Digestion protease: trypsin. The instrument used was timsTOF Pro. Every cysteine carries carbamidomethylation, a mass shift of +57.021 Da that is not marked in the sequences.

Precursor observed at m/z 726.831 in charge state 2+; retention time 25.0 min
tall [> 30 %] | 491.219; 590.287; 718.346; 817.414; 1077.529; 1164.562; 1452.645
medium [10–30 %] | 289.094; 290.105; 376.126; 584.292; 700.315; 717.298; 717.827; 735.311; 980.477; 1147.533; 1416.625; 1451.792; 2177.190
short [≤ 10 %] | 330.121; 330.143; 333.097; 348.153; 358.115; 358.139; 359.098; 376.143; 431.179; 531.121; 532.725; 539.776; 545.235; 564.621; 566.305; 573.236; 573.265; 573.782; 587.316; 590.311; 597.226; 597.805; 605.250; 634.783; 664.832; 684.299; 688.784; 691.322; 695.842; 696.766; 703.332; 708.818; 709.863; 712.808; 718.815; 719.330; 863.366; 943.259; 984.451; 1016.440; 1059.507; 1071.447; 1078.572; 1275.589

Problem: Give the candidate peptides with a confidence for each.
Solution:
#1 CQSPYVQVSDNR (almost certain, 99%)

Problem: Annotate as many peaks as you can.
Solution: 1164.56 (y(10)) | 1452.65 (prec) | 718.35 (y(6)) | 1077.53 (y(9)) | 817.41 (y(7)) | 491.22 (y(4)) | 590.29 (y(5)) | 376.13 (b(3)) | 980.48 (y(8)) | 289.09 (b(2)) | 1147.53 (y(10)-NH3) | 735.31 (b(6)) | 717.30 (b(6)-H2O) | 717.83 (prec-H2O^2) | 359.10 (b(3)-NH3) | 573.27 (y(5)-NH3) | 863.37 (b(7)) | 573.78 (y(10)-H2O^2) | 358.12 (b(3)-H2O) | 330.14 (internal SPY-H2O) | 587.32 (internal PYVQV) | 348.15 (internal SPY) | 1275.59 (y(11)-NH3)

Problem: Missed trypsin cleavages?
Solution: Zero.